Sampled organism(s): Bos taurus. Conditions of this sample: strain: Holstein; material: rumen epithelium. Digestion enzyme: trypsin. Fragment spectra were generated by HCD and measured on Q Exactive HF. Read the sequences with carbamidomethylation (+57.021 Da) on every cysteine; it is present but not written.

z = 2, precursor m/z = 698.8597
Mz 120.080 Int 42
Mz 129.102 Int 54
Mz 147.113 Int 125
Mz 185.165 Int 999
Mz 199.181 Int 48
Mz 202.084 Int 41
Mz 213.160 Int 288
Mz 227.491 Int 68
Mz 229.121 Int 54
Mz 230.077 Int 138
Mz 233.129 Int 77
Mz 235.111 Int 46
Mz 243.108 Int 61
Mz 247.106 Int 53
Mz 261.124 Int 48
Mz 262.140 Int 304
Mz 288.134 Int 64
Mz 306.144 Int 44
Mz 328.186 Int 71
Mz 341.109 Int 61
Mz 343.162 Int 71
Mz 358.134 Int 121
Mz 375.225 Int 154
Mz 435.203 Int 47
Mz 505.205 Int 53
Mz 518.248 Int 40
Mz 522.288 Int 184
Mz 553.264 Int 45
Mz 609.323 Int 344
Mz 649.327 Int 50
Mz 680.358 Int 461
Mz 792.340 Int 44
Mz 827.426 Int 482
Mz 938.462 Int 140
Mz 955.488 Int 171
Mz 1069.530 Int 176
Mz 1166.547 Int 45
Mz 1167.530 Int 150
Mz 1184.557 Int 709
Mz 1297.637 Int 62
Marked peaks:
y1 147.113
y2 262.140
y3 375.225
y4 522.288
y5 609.323
y6 680.358
y7 827.426
y8 955.488
y9 1069.530
y10 1184.557
y11 1297.637
y11++ 649.327
b2 213.160
b3 328.186
y1-H2O 129.102
y8-NH3 938.462
y10-H2O 1166.547
y10-NH3 1167.530
b5-NH3 553.264
a2 185.165
int N[Deamidated]N-CO 202.084
int N[Deamidated]N 230.077
int NQ 243.108
int FAS-H2O 288.134
int FAS 306.144
int LN[Deamidated]N 343.162
int N[Deamidated]NQ 358.134
int N[Deamidated]NQF 505.205
imm F 120.080
First choice: VLN[Deamidated]NQFASFIDK (confidence 99%)
Mass error: +1.0 ppm; Explained intensity: 91%; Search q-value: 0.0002; From protein: Keratin, type II cytoskeletal 78 (KRT78, A6QNX5); Location: 111-122; Protein's organism: Bos taurus; Residues whose order the peaks leave open: none